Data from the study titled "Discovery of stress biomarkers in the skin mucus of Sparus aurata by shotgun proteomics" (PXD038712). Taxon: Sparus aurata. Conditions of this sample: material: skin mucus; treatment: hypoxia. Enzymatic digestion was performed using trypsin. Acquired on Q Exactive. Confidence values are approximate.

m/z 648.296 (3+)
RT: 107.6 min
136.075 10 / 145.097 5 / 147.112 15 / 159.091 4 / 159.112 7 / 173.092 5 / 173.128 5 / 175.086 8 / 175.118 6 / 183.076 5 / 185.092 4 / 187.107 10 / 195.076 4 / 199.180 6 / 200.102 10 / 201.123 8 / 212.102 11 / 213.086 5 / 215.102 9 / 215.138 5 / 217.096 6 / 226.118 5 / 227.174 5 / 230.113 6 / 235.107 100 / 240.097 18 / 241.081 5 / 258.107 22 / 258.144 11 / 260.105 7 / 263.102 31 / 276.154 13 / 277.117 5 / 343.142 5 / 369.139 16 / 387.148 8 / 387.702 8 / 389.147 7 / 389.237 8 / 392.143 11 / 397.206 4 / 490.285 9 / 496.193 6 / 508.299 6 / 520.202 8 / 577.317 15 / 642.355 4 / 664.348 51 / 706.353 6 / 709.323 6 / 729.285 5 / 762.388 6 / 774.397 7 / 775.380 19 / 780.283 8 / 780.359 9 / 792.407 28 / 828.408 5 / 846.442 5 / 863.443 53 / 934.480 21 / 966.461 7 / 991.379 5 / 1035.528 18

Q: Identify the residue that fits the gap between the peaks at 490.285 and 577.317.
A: The separation is 87.032, consistent with serine (S) at residue mass 87.032.

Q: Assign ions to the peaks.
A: 147.112 is y1, 276.154 is y2, 389.237 is y3, 490.285 is y4, 577.317 is y5, 664.348 is y6, 792.407 is y7, 863.443 is y8, 934.480 is y9, 1035.528 is y10, 263.102 is b2, 392.143 is b3, 520.202 is b4, 780.283 is b6, 258.144 is y2-18, 774.397 is y7-18, 775.380 is y7-17, 387.702 is y7-18^2+, 991.379 is b8-18, 235.107 is a2, 145.097 is internal-TA-28, 173.092 is internal-TA, 200.102 is internal-AQ, 212.102 is internal-QT-18, 215.138 is internal-TL, 230.113 is internal-QT, 240.097 is internal-EQ-18, 258.107 is internal-EQ, 260.105 is internal-MQ, 277.117 is internal-FE, 369.139 is internal-EQE-18, 387.148 is internal-EQE, 389.147 is internal-QEM

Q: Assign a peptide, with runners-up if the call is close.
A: DFEQEMQTAAQSSTLEK 99%

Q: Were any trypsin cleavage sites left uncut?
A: Count: 0.